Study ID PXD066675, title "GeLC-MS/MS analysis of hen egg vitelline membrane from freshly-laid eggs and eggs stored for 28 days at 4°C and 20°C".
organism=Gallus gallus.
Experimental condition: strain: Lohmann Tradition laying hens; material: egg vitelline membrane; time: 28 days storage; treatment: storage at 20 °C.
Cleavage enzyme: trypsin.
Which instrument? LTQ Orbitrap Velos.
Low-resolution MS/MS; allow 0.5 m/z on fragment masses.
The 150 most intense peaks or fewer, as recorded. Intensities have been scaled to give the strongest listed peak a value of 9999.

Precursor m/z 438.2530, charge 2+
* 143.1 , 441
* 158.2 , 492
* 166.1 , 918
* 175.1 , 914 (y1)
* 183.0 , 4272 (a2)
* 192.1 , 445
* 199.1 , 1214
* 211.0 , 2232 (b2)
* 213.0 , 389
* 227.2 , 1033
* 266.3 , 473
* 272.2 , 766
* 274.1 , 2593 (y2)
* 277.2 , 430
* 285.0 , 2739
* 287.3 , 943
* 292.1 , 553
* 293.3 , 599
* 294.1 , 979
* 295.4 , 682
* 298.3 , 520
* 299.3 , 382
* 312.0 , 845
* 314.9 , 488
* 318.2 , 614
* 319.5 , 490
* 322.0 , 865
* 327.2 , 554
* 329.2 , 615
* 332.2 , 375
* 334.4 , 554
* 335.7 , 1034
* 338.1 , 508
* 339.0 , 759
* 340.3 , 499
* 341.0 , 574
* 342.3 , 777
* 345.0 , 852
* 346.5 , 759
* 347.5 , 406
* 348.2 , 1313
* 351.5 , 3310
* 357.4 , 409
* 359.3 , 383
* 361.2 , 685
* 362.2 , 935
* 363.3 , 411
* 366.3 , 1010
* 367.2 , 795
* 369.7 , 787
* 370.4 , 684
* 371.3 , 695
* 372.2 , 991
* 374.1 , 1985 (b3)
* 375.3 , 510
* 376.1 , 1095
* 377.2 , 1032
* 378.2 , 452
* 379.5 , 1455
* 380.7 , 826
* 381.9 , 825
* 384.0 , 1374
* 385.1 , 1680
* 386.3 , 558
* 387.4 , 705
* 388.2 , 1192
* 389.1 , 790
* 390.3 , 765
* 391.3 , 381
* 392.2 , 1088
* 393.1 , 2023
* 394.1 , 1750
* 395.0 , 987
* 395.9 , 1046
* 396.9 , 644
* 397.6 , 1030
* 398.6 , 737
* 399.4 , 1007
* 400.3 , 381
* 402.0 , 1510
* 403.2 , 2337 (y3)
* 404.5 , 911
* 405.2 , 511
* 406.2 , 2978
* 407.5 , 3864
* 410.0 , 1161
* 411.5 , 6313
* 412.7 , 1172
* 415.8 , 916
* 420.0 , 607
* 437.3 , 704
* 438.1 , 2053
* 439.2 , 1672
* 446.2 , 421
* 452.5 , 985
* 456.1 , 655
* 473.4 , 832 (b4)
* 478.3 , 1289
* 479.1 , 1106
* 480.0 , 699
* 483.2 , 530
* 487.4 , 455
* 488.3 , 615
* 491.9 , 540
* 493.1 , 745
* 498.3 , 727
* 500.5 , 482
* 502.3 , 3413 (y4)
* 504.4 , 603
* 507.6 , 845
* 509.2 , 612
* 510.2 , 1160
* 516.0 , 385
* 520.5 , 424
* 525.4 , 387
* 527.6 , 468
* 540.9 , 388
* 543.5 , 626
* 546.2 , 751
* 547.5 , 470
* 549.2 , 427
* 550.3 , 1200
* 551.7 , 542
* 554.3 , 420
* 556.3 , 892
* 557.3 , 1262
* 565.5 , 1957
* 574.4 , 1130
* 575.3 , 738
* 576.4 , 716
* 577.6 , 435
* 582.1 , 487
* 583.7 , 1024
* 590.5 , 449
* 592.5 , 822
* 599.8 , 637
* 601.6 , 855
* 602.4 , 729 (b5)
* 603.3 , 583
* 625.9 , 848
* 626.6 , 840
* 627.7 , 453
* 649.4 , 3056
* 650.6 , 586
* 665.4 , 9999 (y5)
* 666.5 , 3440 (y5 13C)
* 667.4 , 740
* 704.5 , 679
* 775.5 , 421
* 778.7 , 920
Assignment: PIYVEVR
Posterior probability: 99%
Precursor mass error: +0.2 ppm
Backbone bonds with an ion: 5 of 6
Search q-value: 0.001
Stretches of unproven order: P1-I2